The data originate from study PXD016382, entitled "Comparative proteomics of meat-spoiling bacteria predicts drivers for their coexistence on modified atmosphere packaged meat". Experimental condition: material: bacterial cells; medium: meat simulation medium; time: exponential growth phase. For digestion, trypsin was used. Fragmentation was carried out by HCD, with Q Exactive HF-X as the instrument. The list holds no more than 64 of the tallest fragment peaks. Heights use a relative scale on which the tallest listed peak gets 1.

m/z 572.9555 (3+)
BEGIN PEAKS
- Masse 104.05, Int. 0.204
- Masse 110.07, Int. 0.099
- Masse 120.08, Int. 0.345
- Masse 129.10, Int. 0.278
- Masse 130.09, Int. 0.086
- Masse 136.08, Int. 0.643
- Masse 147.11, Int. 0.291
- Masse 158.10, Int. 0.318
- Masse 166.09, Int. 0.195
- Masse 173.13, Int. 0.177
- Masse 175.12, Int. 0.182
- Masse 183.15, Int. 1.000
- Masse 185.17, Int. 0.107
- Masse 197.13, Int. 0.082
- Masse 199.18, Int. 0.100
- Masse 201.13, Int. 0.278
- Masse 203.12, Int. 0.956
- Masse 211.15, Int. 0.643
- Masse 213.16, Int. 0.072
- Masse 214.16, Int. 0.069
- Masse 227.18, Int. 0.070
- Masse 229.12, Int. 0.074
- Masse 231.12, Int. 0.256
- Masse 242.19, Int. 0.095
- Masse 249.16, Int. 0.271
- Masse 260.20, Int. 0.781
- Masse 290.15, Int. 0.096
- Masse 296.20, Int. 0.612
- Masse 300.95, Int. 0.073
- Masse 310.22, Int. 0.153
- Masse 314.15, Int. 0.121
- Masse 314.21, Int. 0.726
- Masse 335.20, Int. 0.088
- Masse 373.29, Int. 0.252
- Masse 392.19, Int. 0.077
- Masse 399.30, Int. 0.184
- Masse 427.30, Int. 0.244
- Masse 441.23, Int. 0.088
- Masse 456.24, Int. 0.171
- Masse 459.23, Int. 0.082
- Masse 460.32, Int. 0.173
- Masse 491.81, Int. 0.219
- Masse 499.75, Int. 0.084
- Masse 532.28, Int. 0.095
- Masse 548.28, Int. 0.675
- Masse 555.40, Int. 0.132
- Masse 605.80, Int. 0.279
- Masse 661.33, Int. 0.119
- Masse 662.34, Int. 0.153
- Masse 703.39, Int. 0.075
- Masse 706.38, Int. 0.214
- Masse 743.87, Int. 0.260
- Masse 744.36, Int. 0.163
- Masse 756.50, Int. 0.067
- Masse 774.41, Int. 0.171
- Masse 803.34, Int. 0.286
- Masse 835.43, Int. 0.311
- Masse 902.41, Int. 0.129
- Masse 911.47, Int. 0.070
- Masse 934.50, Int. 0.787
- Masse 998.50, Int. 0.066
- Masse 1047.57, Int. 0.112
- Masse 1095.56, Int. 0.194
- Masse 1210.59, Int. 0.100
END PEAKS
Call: MVYIDPSHLELEDR
Reliability: 99%
Mods: none
Calculated monoisotopic mass: 1715.8189 Da
Error: +15.0 ppm
Cleavages seen: 11 of 13
Protein match: Small ribosomal subunit protein uS5 (rpsE, A0AAW9JV27)
Position in protein: 1-14
Stretches of unproven order: M1-V2, L11-E12
Peak annotations: imm. M (104.05), imm. H (110.07), imm. Y (136.08), y1 (175.12), a2 (203.12), b2 (231.12), y2 (290.15), int(YID) (392.19), y7^2 (456.24), y8^2 (499.75), y4 (532.28), y9^2 (548.28), y10^2 (605.80), y5 (661.33), y11^2 (662.34), y12^2 (743.87), y6 (774.41), y7 (911.47), y8 (998.50), y9 (1095.56), y10 (1210.59)